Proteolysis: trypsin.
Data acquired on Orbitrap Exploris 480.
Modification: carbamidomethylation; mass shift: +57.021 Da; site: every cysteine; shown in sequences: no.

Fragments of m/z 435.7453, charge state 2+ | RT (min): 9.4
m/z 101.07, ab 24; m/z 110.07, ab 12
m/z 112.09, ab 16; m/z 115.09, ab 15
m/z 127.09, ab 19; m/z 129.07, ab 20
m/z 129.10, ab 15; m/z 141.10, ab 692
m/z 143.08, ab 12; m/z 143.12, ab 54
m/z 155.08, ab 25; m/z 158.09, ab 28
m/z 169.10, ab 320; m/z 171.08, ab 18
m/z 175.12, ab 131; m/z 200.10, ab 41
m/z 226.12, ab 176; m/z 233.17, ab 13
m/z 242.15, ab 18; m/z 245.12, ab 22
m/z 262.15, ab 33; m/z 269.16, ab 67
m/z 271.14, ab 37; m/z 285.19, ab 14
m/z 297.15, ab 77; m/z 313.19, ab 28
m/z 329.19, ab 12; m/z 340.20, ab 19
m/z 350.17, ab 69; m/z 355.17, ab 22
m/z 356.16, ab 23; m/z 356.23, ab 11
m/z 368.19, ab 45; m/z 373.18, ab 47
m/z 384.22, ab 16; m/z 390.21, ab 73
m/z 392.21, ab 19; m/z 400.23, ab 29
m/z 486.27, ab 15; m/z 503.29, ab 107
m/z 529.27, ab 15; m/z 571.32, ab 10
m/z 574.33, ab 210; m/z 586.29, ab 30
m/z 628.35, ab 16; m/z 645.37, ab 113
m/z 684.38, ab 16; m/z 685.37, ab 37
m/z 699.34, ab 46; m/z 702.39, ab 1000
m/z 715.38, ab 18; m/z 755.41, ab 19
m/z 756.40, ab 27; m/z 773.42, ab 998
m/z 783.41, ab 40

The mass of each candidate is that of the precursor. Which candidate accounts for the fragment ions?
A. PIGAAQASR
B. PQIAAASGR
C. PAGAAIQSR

C - PAGAAIQSR. b and y ions matched: 3 for A, 5 for B and 12 for C.

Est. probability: 99%
Marked peaks:
- imm. Q, 101.07
- imm. R-NH3, 112.09
- internal AA-CO, 115.09
- internal AG, 129.07
- a2, 141.10
- internal AA, 143.08
- y1-NH3, 158.09
- b2, 169.10
- y1, 175.12
- internal AGA, 200.10
- b3, 226.12
- internal IQ, 242.15
- y2-NH3, 245.12
- y2, 262.15
- a4, 269.16
- internal AGAA, 271.14
- b4, 297.15
- internal AIQ, 313.19
- a5, 340.20
- b5, 368.19
- y3-NH3, 373.18
- internal AAIQ, 384.22
- y3, 390.21
- y4-NH3, 486.27
- y4, 503.29
- y5, 574.33
- y6, 645.37
- y7-H2O, 684.38
- y7-NH3, 685.37
- y7, 702.39
- y8-H2O, 755.41
- y8-NH3, 756.40
- y8, 773.42